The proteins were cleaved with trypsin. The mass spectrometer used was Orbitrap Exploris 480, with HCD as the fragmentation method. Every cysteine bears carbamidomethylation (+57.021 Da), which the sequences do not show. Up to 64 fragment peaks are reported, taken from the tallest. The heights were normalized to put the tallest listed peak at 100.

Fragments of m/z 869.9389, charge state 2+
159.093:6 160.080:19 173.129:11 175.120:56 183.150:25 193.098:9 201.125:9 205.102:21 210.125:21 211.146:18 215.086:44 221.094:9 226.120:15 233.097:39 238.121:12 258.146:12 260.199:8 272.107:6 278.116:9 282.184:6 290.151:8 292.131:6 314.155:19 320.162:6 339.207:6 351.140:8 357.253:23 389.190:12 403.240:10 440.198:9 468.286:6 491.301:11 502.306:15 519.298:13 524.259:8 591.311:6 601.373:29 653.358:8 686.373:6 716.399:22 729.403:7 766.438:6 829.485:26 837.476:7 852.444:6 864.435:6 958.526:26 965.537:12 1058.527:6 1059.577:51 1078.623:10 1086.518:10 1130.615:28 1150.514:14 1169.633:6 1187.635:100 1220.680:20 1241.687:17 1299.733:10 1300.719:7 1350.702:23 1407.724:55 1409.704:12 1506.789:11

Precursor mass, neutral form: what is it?
The neutral mass is 1737.863 Da, from (m/z − 1.00728) × 2.

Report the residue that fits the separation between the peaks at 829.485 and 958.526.
The gap is 129.041, which matches glutamate (E), residue mass 129.043.

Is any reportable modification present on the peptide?
The answer is no.

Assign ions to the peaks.
y_1+ +R at 175.120, y_2+ +D at 290.151, y_4+ +VI at 502.306, y_5+ +V at 601.373, y_6+ +D at 716.399, y_7+ +I at 829.485, y_8+ +E at 958.526, y_9+ +T at 1059.577, y_10+ +A at 1130.615, y_11+ +G at 1187.635, y_12+ +Y at 1350.702, y_13+ +G at 1407.724, y_14+ +V at 1506.789, b_2+ +MT at 233.097, b_4+ +VG at 389.190, y_11-H2O+ at 1169.633, b_2-H2O+ at 215.086, b_3-H2O+ at 314.155, a_2+ at 205.102, internal-TV-CO at 173.129, internal-GY-CO at 193.098, internal-TV at 201.125, internal-GY at 221.094, internal-TVG at 258.146, internal-GYG at 278.116, internal-YGA at 292.131, internal-VGY at 320.162

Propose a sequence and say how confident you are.
* MTVGYGATEIDVVIDR (0.99)

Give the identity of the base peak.
What appears at m/z 1187.635 is y_11+, namely the last 11 residues (GATEIDVVIDR), charge 1+.

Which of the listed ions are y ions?
y1, y2, y4, y5, y6, y7, y8, y9, y10, y11, y12, y13 and y14.

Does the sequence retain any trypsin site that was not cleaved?
The peptide contains none.